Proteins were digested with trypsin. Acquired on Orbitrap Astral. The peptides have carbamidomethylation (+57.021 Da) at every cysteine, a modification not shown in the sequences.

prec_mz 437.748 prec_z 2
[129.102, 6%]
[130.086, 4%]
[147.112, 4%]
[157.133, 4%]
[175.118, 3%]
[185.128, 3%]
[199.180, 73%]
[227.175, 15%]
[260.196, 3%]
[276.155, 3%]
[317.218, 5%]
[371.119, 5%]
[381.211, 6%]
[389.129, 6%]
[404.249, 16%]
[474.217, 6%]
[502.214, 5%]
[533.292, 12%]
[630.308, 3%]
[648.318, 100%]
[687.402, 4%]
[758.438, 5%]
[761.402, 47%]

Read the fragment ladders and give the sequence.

Taking the precursor at m/z 437.748 with its charge of 2+, we get a neutral mass of 873.481 Da.

y series, read from the C-terminus, starting from water plus a proton (19.018):
y1 147.112: +128.094 = K
y2 260.196: +113.084 = L/I
y3 317.218: +57.022 = G
y4 404.249: +87.031 = S
y5 533.292: +129.043 = E
y6 648.318: +115.026 = D
y7 761.402: +113.084 = L/I
MH+ - last y ion: 113.09 = L/I

The peptide in the match is ILDESGLK, at 873.481 Da by calculation. Telling L from I takes more than these masses.

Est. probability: 99%
Matched peaks: 147.112 is y1; 260.196 is y2; 317.218 is y3; 404.249 is y4; 533.292 is y5; 648.318 is y6; 761.402 is y7; 227.175 is b2; 129.102 is y1-H2O; 130.086 is y1-NH3; 630.308 is y6-H2O; 199.180 is a2; 389.129 is int DESG